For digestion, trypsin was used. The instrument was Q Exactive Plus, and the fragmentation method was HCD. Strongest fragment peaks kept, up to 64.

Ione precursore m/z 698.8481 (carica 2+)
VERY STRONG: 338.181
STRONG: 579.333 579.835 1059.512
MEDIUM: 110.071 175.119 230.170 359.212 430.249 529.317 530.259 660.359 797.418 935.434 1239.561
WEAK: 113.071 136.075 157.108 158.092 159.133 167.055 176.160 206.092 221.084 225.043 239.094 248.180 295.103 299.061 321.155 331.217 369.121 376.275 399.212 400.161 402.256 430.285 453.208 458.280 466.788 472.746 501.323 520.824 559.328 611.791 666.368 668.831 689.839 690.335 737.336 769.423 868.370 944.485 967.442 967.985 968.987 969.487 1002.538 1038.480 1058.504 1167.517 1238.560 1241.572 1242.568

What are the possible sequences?
(+229.16)-EAVMHFDYR
Certainty: high

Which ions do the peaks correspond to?
110.071 (imm(H)), 136.075 (imm(Y)), 157.108 (y1-H2O), 158.092 (y1-NH3), 175.119 (y1), 230.170 (cleaved tag), 321.155 (y2-NH3), 331.217 (a1), 338.181 (y2), 359.212 (b1), 399.212 (b5^2), 400.161 (HFD internal), 402.256 (a2), 430.249 (b2), 453.208 (y3), 472.746 (b6^2), 501.323 (a3), 529.317 (b3), 530.259 (b7^2), 611.791 (b8^2), 660.359 (b4), 689.839 (precursor-H2O^2), 690.335 (precursor-NH3^2), 737.336 (y5), 769.423 (a5), 797.418 (b5), 868.370 (y6), 944.485 (b6), 967.442 (y7), 1038.480 (y8), 1059.512 (b7)

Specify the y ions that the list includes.
y1, y2, y3, y5, y6, y7 and y8.

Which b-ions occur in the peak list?
b1, b2, b3, b4, b5, b6, b7 and b8.